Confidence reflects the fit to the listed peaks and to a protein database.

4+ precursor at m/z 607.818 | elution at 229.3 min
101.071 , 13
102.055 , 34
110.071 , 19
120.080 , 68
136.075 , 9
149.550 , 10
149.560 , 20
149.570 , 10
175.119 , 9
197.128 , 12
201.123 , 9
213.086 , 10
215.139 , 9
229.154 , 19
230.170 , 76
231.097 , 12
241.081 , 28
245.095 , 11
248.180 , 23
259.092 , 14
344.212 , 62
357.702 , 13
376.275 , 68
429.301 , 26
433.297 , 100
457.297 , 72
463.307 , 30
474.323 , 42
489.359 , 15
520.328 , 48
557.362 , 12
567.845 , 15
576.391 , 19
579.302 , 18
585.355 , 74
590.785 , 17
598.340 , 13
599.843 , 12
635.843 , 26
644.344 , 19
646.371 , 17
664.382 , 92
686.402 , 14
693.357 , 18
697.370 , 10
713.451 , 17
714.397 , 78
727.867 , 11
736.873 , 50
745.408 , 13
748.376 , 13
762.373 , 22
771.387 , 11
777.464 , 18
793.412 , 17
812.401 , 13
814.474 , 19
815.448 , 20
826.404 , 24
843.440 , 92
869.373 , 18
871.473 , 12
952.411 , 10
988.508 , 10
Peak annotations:
376.275 y1+
463.307 y2+
576.391 y3+
713.451 y4+
599.843 y8++
869.373 b5+
567.845 y8-CH4SO++
952.411 b6-H2O+
101.071 Imm-Q
110.071 Imm-H
120.080 Imm-F
230.170 cleaved tag
ID: (tmt)-MMDFDTFLPM(ox)LQHISK(tmt)
Confidence in the match: 90%
Elemental formula: C104[13C]8H176N22[15N]2O29S3 | Share of listed intensity explained: 21% | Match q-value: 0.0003 | Observed mass: 2427.243 Da

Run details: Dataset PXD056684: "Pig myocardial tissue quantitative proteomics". Sample origin: Sus scrofa domesticus. The sample: strain: Large White; material: myocardial tissue. enzyme=trypsin. The fragmentation method was HCD, and the measurements were made on Orbitrap Fusion.